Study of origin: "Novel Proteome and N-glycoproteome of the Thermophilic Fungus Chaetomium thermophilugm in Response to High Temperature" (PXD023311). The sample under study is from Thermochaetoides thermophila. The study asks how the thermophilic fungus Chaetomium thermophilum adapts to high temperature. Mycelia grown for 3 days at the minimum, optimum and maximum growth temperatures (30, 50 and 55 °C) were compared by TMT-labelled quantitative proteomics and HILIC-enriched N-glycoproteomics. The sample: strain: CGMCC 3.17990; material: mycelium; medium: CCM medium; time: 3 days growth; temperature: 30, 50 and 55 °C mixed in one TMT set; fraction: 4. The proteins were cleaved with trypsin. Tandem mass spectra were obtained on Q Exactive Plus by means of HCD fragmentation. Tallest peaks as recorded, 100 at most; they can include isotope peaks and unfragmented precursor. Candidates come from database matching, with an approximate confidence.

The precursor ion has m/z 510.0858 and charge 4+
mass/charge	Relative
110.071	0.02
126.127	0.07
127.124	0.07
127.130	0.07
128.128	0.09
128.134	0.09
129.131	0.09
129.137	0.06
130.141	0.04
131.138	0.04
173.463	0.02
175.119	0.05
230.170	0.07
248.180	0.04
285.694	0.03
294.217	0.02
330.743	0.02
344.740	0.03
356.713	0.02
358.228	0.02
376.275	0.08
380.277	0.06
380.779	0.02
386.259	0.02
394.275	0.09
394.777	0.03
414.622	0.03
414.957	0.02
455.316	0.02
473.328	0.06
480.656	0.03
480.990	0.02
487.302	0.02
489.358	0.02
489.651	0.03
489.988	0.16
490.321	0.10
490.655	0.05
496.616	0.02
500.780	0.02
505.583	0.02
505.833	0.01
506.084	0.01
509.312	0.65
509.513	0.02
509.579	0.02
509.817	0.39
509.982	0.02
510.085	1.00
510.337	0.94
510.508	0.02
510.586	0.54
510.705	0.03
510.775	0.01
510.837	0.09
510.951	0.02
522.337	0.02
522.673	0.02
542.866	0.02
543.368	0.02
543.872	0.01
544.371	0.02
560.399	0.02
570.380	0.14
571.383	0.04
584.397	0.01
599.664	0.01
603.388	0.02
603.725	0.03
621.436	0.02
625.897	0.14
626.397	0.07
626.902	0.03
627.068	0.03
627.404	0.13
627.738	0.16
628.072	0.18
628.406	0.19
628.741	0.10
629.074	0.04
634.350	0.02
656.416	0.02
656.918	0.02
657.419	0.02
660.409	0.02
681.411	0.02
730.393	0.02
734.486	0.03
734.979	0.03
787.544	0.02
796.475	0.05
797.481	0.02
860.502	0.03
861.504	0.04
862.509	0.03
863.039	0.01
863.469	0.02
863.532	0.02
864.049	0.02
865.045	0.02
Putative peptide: [TMT6plex]-K[TMT6plex]TVPK[TMT6plex]PEPPK[TMT6plex] (firm, 99%)
Mods: a TMT 6/10/11-plex tag on the N-terminus, a TMT 6/10/11-plex tag on K1, a TMT 6/10/11-plex tag on K5 and a TMT 6/10/11-plex tag on K10
Elemental formula: C84[13C]16H169N17[15N]4O22
Theoretical neutral mass: 2036.3169 Da
Precursor mass error: -1.4 ppm
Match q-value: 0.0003
Protein: MICOS complex subunit MIC60 (CTHT_0073820, G0SHY5)
Position in protein: 257-266
Precursor neutral mass: 2036.314 Da
Peak identities: 510.085 (precursor 4+); 510.337 (precursor 4+ isotope); 510.586 (precursor 4+ 2nd isotope); 489.988 (b7 3+); 570.380 (y3); 625.897 (y7 2+); 490.321 (b7 3+ isotope); 128.128 (tag reporter); 129.131 (tag reporter); 510.837 (precursor 4+ 3rd isotope); 394.275 (b3 2+); 128.134 (tag reporter); 376.275 (y1); 126.127 (tag reporter); 230.170 (tag ion); 127.130 (tag reporter); 626.397 (y7 2+ isotope); 127.124 (tag reporter); 129.137 (tag reporter); 473.328 (y2); 796.475 (y5); 490.655 (b7 3+ 2nd isotope); 571.383 (y3 isotope); 131.138 (tag reporter); 130.141 (tag reporter); 344.740 (b2 2+); 414.622 (b5 3+); 285.694 (y3 2+); 626.902 (y7 2+ 2nd isotope); 394.777 (b3 2+ isotope); 797.481 (y5 isotope); 522.337 (b8 3+); 505.583 (precursor-H2O 4+); 787.544 (b3); 455.316 (y2-H2O); 681.411 (y4-H2O); 522.673 (b8 3+ isotope); 621.436 (b5 2+); 414.957 (b5 3+ isotope); 294.217 (b1 2+); 506.084 (precursor-NH3 4+ isotope); 505.833 (precursor-NH3 4+)